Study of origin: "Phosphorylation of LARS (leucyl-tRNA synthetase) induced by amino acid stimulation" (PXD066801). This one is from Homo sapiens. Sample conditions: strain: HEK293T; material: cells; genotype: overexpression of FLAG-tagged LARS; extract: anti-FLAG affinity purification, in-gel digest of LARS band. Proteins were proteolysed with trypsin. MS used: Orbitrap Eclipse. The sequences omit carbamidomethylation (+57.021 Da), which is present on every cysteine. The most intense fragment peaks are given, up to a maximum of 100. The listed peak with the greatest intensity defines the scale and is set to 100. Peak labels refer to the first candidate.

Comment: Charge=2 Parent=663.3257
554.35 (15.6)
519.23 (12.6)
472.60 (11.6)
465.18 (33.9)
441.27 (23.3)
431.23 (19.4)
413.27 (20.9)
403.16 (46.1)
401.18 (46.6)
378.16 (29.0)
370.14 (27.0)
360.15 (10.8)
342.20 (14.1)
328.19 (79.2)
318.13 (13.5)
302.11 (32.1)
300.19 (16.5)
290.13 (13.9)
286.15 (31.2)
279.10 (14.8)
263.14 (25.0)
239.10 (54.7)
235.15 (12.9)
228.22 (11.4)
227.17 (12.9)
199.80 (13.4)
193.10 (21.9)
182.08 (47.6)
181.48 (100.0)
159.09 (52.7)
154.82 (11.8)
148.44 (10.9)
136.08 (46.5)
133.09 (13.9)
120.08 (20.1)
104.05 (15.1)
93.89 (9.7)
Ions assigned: 182.08 = y1, 239.10 = y2, 370.14 = y3, 328.19 = b3, 441.27 = b4, 554.35 = b5, 300.19 = a3, 413.27 = a4, 342.20 = DII internal, 403.16 = SEW internal, 104.05 = M immonium, 136.08 = Y immonium, 159.09 = W immonium
Ranked matches:
* VDIIISEWMGY (confidence 99%)
PTMs: none
Molecular formula: C62H92N12O18S
Monoisotopic mass: 1324.6373 Da
Backbone bonds with an ion: 6 of 10
Observed mass: 1324.637 Da
Peptide ends: one end was not made by the enzyme